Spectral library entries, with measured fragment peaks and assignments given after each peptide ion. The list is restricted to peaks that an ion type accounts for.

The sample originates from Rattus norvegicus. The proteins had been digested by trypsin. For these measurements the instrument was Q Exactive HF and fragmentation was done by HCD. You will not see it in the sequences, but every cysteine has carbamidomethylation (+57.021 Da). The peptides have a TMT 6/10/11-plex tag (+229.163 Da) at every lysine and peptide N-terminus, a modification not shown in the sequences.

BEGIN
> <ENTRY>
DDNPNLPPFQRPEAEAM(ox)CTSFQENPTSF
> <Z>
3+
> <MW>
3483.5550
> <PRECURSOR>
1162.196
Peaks
  120.081 = 132 "imm F"
  166.087 = 104 "y1"
  171.077 = 52 "int. TS-18"
  171.113 = 235 "int. PT-28"
  181.098 = 127 "int. PT-18"
  189.087 = 83 "int. TS"
  199.108 = 368 "int. PT"
  212.103 = 168 "int. NP"
  230.171 = 56 "cleaved tag"
  235.108 = 120 "y2-18"
  253.118 = 190 "y2"
  258.110 = 65 "int. QE"
  268.129 = 239 "int. PTS-18"
  276.134 = 65 "int. FQ"
  286.140 = 113 "int. PTS"
  295.139 = 54 "int. NPT-18"
  313.150 = 53 "int. NPT"
  336.158 = 49 "y3-18"
  345.198 = 123 "b1"
  354.166 = 71 "y3"
  372.150 = 73 "int. QEN"
  433.209 = 104 "y4-18"
  451.220 = 952 "y4"
  460.225 = 469 "b2"
  565.262 = 164 "y5"
  574.268 = 348 "b3"
  762.396 = 279 "b11^2"
  785.364 = 432 "b5"
  870.455 = 228 "a6"
  875.447 = 130 "b13^2"
  898.448 = 999 "b6"
  910.960 = 69 "b14^2"
  975.488 = 211 "b15^2"
  1011.004 = 169 "b16^2"
  1084.524 = 171 "b17^2"
  1164.543 = 75 "b18^2"
  1215.070 = 83 "b19^2"
  1249.583 = 74 "b20-18^2"
  1258.577 = 102 "b20^2"
  1332.115 = 115 "b21^2"
  1396.153 = 94 "b22^2"
  1460.663 = 125 "b23^2"
  1509.180 = 57 "b24-17^2"
  1517.684 = 249 "b24^2"
END
Probability correct: 99%

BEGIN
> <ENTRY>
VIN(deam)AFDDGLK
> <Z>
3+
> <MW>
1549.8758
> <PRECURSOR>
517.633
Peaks
  120.081 = 999 "imm F"
  230.171 = 167 "cleaved tag"
  231.062 = 45 "int. DD"
  263.103 = 113 "int. FD"
  288.082 = 42 "int. DDG"
  301.245 = 45 "a1"
  329.239 = 144 "b1"
  376.276 = 996 "y1"
  378.128 = 49 "int. FDD"
  442.324 = 161 "b2"
  489.361 = 152 "y2"
  546.382 = 245 "y3"
  557.350 = 339 "b3"
  600.396 = 36 "a4"
  628.388 = 632 "b4"
  661.410 = 131 "y4"
  747.463 = 29 "a5"
  758.427 = 44 "b5-17"
  775.455 = 87 "b5"
  776.442 = 110 "y5"
  1005.508 = 27 "b7"
  1062.531 = 103 "b8"
END
Probability correct: 99%